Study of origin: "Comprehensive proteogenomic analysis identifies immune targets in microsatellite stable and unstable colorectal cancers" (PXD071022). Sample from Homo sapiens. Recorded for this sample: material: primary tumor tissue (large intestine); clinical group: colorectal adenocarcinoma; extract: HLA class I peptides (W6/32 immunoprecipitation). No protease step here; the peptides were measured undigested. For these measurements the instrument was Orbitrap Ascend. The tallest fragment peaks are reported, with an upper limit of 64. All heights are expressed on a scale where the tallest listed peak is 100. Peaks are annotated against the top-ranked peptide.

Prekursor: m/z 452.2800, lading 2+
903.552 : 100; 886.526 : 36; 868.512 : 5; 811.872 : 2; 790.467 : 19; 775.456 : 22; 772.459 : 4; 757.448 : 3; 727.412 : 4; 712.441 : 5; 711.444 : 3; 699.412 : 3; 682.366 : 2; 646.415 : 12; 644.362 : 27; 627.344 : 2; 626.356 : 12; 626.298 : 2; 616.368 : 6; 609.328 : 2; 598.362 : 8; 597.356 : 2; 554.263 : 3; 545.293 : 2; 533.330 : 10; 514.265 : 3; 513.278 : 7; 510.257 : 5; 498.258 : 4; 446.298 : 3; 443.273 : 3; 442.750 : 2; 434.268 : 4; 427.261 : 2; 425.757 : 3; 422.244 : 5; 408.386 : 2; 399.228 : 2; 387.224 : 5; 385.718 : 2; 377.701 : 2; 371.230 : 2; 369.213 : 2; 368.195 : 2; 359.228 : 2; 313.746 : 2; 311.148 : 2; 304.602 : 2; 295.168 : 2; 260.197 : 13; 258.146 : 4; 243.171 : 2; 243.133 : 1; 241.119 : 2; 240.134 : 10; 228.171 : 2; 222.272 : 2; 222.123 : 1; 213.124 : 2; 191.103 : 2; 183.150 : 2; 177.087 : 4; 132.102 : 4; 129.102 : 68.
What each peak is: 132.102 y1 | 260.197 y2 | 446.298 y4 | 533.330 y5 | 646.415 y6 | 775.456 y7 | 258.146 b2 | 371.230 b3 | 545.293 b5 | 644.362 b6 | 772.459 b7 | 243.171 y2-17 | 757.448 y7-18 | 240.134 b2-18 | 241.119 b2-17 | 626.356 b6-18 | 616.368 a6 | 443.273 p-18^2 | 903.552 p | 387.224 internal ISSV
Candidates:
1. KEISSVKL (prob. 70%)
2. KELSSVKL (prob. 25%)
The sequence fits with Ile and with Leu.
Observed mass: 902.545 Da